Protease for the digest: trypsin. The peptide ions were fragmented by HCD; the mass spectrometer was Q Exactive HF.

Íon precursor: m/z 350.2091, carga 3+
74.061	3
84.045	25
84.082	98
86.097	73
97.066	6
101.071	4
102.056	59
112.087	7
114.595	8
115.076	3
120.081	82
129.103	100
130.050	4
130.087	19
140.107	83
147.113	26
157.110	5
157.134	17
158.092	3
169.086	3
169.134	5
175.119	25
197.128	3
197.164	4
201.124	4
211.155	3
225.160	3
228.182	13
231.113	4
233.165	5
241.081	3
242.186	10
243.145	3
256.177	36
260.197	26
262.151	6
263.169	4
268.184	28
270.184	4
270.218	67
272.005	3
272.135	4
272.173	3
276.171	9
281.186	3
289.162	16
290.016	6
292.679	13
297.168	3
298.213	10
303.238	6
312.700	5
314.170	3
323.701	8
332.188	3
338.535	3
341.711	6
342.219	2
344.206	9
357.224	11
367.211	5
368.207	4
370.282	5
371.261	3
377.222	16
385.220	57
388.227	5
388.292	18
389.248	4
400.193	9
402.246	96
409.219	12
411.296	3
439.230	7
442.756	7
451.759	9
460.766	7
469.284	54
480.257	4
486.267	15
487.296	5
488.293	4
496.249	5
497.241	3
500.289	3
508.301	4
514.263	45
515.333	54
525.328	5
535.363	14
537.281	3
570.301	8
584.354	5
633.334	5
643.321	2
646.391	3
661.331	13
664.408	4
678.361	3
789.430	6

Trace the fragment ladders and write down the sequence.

The neutral mass is 1047.605 Da for the 3+ precursor at m/z 350.2091.

Take water plus a proton (19.018) as the start and read the y series from the C-terminus:
y1 147.113: +128.095 = K
y2 260.197: +113.084 = L/I
y3 388.292: +128.095 = K
y4 535.363: +147.071 = F
y5 664.408: +129.045 = E
From: last y ion; to: whole peptide (MH+); difference: 384.20 = a gap, left open

The b ions, taken from the N-terminus, build up from a proton (1.007):
b2 256.177: +255.170 = a gap (could be R + V, in either order)
b3 385.220: +129.043 = E
b4 514.263: +129.043 = E
b5 661.331: +147.068 = F
b6 789.430: +128.099 = K
Delta mass, final b ion to full peptide (MH+ minus water): 241.17 = a gap (could be K + L/I, in either order)

What the steps support is <255.170>EEFKLK; they leave the rest open. Leu and Ile weigh the same, so both are written L.

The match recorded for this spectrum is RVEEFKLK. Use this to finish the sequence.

RV weighs 255.170, for the gap of 255.170.
The whole peptide comes to 1047.608 Da, against 1047.605 measured.

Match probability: 99%
Fragment matches: y1 +K = 147.113; y1^2+ = 74.061; y2 +L = 260.197; y3 +K = 388.292; y4 +F = 535.363; y4^2+ = 268.184; y5 +E = 664.408; b2 +RV = 256.177; b3 +E = 385.220; b4 +E = 514.263; b5 +F = 661.331; b6 +K = 789.430; b7^2+ +L = 451.759; y1-18 = 129.103; y1-17 = 130.087; y2-18 = 242.186; y3-18 = 370.282; y5-18 = 646.391; y5-18^2+ = 323.701; b3-18 = 367.211; b4-18 = 496.249; b4-17 = 497.241; b5-18 = 643.321; b7-18^2+ = 442.756; a2 = 228.182; a3 = 357.224; a4 = 486.267; a5 = 633.334; precursor-18^3+ = 344.206; imm E-18 = 84.045; imm K-17 = 84.082; imm L/I = 86.097; imm E = 102.056; imm R-17 = 112.087; imm F = 120.081